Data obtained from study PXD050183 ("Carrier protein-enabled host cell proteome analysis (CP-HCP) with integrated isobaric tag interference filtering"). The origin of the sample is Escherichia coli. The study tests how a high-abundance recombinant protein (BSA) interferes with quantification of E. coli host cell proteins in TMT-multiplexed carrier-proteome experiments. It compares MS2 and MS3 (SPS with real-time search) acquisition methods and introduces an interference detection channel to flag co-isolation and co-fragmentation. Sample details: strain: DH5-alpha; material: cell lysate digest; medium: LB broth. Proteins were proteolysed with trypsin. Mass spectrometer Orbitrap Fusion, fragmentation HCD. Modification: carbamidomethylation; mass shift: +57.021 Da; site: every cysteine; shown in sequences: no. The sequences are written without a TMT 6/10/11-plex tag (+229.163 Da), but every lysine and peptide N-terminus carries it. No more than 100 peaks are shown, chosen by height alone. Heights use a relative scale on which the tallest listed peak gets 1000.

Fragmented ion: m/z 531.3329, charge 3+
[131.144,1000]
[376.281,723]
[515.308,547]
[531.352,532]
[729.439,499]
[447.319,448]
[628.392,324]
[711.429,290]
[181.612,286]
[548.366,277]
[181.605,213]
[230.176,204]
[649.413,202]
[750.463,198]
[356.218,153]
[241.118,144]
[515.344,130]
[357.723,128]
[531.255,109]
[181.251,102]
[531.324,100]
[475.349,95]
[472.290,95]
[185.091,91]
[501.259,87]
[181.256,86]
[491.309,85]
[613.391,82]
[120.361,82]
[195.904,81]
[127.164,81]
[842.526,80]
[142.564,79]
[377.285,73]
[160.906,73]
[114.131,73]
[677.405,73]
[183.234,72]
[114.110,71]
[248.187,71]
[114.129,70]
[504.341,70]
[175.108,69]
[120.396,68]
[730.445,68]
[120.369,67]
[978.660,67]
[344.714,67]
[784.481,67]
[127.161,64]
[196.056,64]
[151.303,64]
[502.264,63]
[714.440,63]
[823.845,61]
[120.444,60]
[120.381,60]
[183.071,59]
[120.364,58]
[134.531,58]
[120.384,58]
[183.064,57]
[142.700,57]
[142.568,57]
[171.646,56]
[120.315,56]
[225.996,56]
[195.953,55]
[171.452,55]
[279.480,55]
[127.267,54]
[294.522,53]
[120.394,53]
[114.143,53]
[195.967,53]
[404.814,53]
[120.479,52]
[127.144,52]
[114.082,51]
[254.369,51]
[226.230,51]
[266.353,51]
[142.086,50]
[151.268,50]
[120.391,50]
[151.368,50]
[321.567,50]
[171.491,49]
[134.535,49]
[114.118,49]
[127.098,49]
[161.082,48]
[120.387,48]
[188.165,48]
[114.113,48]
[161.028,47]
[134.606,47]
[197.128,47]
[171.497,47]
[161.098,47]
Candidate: GLDITITTTAK, firm, 99%
Molecular formula: C65[13C]8H128N14[15N]2O22
Calculated monoisotopic mass: 1590.9598 Da
Share of listed intensity explained: 41%
Bonds covered: 8 of 10
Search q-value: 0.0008
Stretches of unproven order: G1-D3
Interpreted peaks:
376.281  y1
447.319  y2
548.366  y3
649.413  y4
750.463  y5
515.308  b3
628.392  b4
729.439  b5
842.526  b6
711.429  b5-H2O
131.144  reporter ion
377.285  y1 iso1
730.445  b5 iso1